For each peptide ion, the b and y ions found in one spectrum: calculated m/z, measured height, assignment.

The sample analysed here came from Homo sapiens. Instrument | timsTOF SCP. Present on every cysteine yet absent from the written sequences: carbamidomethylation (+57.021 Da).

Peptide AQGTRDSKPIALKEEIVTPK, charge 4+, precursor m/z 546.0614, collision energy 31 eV
* 244.166  5244 [y2]
* 345.213  3225 [y3]
* 422.717  10000 [b8^2]
* 444.282  5000 [y4]
* 472.277  8950 [y8^2]
* 563.304  7178 [b11^2]
* 564.337  3792 [y10^2]
* 620.879  7017 [y11^2]
* 629.300  6050 [b6]
* 669.406  8389 [y12^2]
* 686.408  8872 [y6]
* 815.451  7095 [y7]
* 844.427  7178 [b8]
* 869.478  8628 [b16^2]

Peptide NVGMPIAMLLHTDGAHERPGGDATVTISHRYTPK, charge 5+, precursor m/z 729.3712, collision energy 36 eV
* 214.119  8306 [b2]
* 271.140  6855 [b3]
* 402.181  8550 [b4]
* 601.338  6694 [y10^2]
* 612.317  4194 [b6]
* 664.378  10000 [y5]
* 801.437  5083 [y6]
* 814.395  8066 [b8]
* 888.469  2742 [y7]
* 928.492  5645 [y17^2]
* 1001.553  2500 [y8]
* 1125.572  4275 [y21^2]
* 1201.669  726 [y10]
* 1480.743  726 [y27^2]

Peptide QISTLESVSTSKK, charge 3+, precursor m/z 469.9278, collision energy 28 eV
* 275.208  2888 [y2]
* 275.663  4915 [y5^2]
* 362.240  10000 [y3]
* 368.714  1853 [y7^2]
* 463.287  4009 [y4]
* 489.777  5776 [y9^2]
* 543.314  3665 [b5]
* 550.320  6338 [y5]
* 583.817  4612 [y11^2]
* 649.388  2759 [y6]
* 736.420  3750 [y7]
* 759.388  2500 [b7]
* 865.463  3362 [y8]
* 978.547  2500 [y9]

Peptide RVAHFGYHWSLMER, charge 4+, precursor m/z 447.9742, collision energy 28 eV
* 306.174  5093 [b5^2]
* 327.214  4878 [b3]
* 464.273  1902 [b4]
* 479.732  10000 [y7^2]
* 548.286  2301 [y4]
* 635.318  1350 [y5]
* 668.363  2576 [b6]
* 821.397  276 [y6]
* 831.426  1963 [b7]

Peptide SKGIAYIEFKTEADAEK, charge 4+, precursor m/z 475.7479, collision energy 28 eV
* 276.155  5474 [y2]
* 347.193  6919 [y3]
* 446.225  5283 [y8^2]
* 457.277  10000 [b5]
* 462.219  1383 [y4]
* 519.759  4592 [y9^2]
* 533.257  4150 [y5]
* 584.280  7612 [y10^2]
* 620.340  9307 [b6]
* 640.822  5347 [y11^2]
* 662.299  5913 [y6]
* 733.424  6479 [b7]
* 763.347  5220 [y7]
* 891.442  4341 [y8]
* 1009.535  2705 [b9]
* 1038.510  3899 [y9]

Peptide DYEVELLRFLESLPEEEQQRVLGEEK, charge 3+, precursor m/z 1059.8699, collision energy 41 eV
* 276.155  3271 [y2]
* 408.140  6978 [b3]
* 462.219  10000 [y4]
* 543.799  1914 [y9^2]
* 575.304  4753 [y5]
* 636.251  4382 [b5]
* 672.841  5928 [y11^2]
* 704.361  3643 [b11^2]
* 785.889  6606 [y13^2]
* 885.947  5986 [y15^2]
* 1344.675  4197 [y11]
* 1407.715  2964 [b11]